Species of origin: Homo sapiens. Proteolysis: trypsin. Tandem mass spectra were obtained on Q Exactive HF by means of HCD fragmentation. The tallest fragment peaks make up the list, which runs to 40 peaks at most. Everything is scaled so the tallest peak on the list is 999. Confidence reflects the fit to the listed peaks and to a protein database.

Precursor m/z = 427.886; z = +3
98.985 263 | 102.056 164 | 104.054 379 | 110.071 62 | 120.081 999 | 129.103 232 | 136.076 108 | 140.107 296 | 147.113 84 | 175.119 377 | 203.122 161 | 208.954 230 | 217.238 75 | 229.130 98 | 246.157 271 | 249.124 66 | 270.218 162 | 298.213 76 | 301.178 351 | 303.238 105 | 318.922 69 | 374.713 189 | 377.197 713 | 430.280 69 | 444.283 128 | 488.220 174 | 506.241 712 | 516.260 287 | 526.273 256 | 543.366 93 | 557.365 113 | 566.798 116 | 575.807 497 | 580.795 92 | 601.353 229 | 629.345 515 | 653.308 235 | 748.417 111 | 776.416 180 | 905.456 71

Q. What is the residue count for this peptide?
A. Its length is 10 residues.

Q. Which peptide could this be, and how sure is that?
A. MVRELFEMAR (prob. 0.99)

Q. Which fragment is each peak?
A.
120.081,Imm-F
377.197,y3+
506.241,y4+
629.345,b5+
575.807,y9++
104.054,Imm-M
175.119,y1+
516.260,b4+
246.157,y2+
526.273,y8++
653.308,y5+
601.353,a5+
776.416,b6+
102.056,Imm-E
203.122,a2+
566.798,y9-H2O++
748.417,a6+
229.130,y2-NH3+
905.456,b7+

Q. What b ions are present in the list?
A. b4, b5, b6 and b7.

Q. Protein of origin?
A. 26S proteasome regulatory subunit 7 (PSMC2, P35998), residues 256 to 265.

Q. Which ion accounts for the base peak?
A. Peak at m/z 120.081, assigned Imm-F: the immonium ion of phenylalanine.

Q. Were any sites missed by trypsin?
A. The enzyme failed to cut after R3, giving a count of 1.